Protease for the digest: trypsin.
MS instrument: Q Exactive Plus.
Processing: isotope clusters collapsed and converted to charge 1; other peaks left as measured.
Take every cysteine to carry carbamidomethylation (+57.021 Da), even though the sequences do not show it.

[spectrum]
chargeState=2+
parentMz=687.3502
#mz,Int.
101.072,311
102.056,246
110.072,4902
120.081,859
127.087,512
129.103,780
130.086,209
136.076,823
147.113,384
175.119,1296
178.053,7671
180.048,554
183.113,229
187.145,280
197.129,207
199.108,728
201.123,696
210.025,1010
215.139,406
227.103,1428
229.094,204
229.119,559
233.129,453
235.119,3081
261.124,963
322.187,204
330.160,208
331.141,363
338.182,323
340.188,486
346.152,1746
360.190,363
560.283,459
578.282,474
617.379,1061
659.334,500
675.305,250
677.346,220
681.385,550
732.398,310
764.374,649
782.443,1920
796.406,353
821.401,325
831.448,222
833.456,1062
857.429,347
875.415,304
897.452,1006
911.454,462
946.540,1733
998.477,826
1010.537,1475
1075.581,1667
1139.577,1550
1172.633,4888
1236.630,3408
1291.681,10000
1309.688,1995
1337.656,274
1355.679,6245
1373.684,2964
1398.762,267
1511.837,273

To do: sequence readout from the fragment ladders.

For precursor m/z 687.3502 and charge 2+: neutral mass 1372.686 Da.

We read the y series from the C-terminus, starting from water plus a proton (19.018):
y1 175.119: +156.101 = R
y2 322.187: +147.068 = F
y? 796.406: +474.219 = a stretch that the mass alone does not identify
y? 897.452: +101.046 = T
y? 1010.537: +113.085 = L/I
y? 1139.577: +129.040 = E
y? 1236.630: +97.053 = P
MH+ exceeds the last y ion by 137.06, corresponding to H

Putting the steps together: HPELT(474.219 Da)FR. This is not a full sequence. L stands for leucine or isoleucine, which have the same mass.

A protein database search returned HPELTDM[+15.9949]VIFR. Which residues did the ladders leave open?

474.219: DM[+15.9949]VI, 474.215 by calculation
Calculated mass 1372.681 Da; observed 1372.686 Da.

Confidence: 0.99
Ion assignments: 102.056 = imm(E), 110.072 = imm(H), 120.081 = imm(F), 175.119 = y_1, 235.119 = b_2, 322.187 = y_2, 340.188 = PEL internal, 346.152 = b_3-H2O, 560.283 = b_5-H2O, 617.379 = y_5-CH4SO, 675.305 = b_6-H2O, 796.406 = y_6, 833.456 = y_7-CH4SO, 897.452 = y_7, 946.540 = y_8-CH4SO, 1010.537 = y_8, 1075.581 = y_9-CH4SO, 1139.577 = y_9, 1172.633 = y_10-CH4SO, 1236.630 = y_10, 1373.684 = precursor